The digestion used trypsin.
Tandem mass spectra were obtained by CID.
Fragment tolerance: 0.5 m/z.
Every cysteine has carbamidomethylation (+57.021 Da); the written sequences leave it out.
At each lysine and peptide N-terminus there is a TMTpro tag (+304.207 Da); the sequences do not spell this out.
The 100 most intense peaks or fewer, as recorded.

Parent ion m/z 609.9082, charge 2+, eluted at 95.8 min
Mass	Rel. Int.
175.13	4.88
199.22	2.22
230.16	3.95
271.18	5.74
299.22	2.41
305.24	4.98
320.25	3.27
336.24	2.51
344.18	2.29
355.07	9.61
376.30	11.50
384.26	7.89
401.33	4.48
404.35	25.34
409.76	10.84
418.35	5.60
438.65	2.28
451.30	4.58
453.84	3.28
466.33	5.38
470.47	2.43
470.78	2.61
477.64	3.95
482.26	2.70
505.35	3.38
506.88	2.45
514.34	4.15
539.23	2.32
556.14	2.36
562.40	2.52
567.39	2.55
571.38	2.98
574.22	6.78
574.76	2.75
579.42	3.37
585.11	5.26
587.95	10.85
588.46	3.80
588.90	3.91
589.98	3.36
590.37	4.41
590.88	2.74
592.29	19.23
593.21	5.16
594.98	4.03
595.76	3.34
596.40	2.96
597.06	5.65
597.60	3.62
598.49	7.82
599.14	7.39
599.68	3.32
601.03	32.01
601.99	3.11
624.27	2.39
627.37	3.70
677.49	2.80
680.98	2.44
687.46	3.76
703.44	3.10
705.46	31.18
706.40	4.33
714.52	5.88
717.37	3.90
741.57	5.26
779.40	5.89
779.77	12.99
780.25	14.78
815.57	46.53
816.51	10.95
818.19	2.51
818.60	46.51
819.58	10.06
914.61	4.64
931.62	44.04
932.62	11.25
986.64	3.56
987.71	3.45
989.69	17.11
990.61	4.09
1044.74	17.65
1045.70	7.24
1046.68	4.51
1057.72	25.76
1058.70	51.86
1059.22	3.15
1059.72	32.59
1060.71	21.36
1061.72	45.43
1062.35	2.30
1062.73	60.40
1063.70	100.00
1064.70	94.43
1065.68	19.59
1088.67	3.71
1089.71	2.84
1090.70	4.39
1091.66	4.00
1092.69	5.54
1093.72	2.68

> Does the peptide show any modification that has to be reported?
No reportable modification.

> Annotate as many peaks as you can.
175.13	y1 +R
401.33	y3 +LI
514.34	y4 +I
714.52	y6 +SL
815.57	y7 +T
404.35	b1 +V
505.35	b2 +T
592.29	b3 +S
705.46	b4 +L
818.60	b5 +I
931.62	b6 +L
1044.74	b7 +I
271.18	y2-NH3
384.26	y3-NH3
687.46	b4-H2O
376.30	a1
677.49	a4
601.03	prec-H2O 2+
593.21	b3 iso1
706.40	b4 iso1
816.51	y7 iso1
819.58	b5 iso1
932.62	b6 iso1
1045.70	b7 iso1

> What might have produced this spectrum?
  VTSLILIR (confidence 99%)

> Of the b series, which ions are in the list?
b1, b2, b3, b4, b5, b6 and b7.